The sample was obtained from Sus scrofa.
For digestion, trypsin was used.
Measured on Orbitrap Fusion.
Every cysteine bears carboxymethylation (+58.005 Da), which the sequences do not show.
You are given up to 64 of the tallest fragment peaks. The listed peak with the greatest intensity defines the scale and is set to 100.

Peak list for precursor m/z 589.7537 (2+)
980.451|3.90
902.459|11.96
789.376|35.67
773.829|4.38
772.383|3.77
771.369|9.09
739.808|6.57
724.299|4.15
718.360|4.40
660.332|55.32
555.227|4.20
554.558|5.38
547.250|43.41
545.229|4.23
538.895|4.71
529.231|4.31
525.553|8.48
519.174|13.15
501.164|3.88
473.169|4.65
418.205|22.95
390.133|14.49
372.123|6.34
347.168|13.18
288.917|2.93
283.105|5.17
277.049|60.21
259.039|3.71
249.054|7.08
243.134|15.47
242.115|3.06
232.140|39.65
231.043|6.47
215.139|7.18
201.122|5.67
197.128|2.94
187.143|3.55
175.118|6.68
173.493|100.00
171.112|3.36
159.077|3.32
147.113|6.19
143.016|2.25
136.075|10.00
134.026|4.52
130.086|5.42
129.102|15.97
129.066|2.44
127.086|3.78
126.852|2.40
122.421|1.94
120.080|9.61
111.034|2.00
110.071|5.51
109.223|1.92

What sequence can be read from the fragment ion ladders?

Taking the precursor at m/z 589.7537 with its charge of 2+, we get a neutral mass of 1177.493 Da.

Stepping through the y ions from the C-terminus, beginning from water plus a proton (19.018):
y1 175.118: +156.100 = R
y2 232.140: +57.022 = G
y3 347.168: +115.028 = tentatively D
y4 418.205: +71.037 = A
y5 547.250: +129.045 = E
y6 660.332: +113.082 = L/I
y7 789.376: +129.044 = E
y8 902.459: +113.083 = L/I
Mass difference, last y ion to MH+: 276.04 = maybe C(+58.01) + D; order not shown

b ions, from the N-terminus, starting at a proton (1.007):
b2 277.049: +276.042 = maybe C(+58.01) + D; order not shown
b3 390.133: +113.084 = L/I
b4 519.174: +129.041 = E

From these steps alone: [276.042 Da]LELEA[115.028 Da]GR. I and L are not distinguished.

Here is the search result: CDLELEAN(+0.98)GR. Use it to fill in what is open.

C(+58.01)D weighs 276.042, for the gap of 276.042.
N(+0.98) weighs 115.027, for the gap of 115.028.
Peptide mass: 1177.492 Da (calculated).

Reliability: near certain
Ion assignments:
a1: 134.026
y1: 175.118
internal LE-CO: 215.139
y2: 232.140
internal LE: 243.134
a2: 249.054
b2-H2O: 259.039
b2: 277.049
y3: 347.168
b3-H2O: 372.123
b3: 390.133
y4: 418.205
b4-H2O: 501.164
b4: 519.174
y5-H2O: 529.231
y5: 547.250
y6: 660.332
y7-H2O: 771.369
y7: 789.376
y8: 902.459